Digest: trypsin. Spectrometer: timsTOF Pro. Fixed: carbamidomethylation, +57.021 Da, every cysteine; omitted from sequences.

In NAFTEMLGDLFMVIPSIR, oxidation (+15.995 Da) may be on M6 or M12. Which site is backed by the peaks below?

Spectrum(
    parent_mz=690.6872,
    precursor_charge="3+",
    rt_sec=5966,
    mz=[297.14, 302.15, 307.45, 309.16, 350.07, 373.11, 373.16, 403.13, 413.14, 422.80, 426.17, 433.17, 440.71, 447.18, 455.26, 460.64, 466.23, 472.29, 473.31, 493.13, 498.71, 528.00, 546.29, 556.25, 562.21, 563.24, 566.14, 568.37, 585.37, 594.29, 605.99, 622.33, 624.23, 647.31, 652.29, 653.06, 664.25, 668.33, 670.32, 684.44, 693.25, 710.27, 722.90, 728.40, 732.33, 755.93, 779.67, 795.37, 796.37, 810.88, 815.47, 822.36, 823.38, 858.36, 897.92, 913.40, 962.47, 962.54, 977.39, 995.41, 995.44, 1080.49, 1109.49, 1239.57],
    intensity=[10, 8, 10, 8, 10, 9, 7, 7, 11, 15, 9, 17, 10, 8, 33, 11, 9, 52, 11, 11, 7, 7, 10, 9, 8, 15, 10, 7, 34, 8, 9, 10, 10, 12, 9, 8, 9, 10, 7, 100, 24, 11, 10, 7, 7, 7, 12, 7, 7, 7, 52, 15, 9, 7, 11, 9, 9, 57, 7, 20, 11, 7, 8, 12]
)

The site is M6, that is, NAFTEM(+15.99)LGDLFMVIPSIR. Placement on M6 fits y7 at 815.47, y8 at 962.54 and b9 at 995.41; placement on M12 does not.

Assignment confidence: confident, 99%
Peak annotations: int M(+15.99)LGD (433.17) | y4-NH3 (455.26) | y4 (472.29) | b5 (563.24) | y5 (585.37) | y6 (684.44) | b6-NH3 (693.25) | b6 (710.27) | a7 (795.37) | a7 13C (796.37) | y7 (815.47) | b7 (823.38) | y8 (962.54) | b9-H2O (977.39) | b9 (995.41)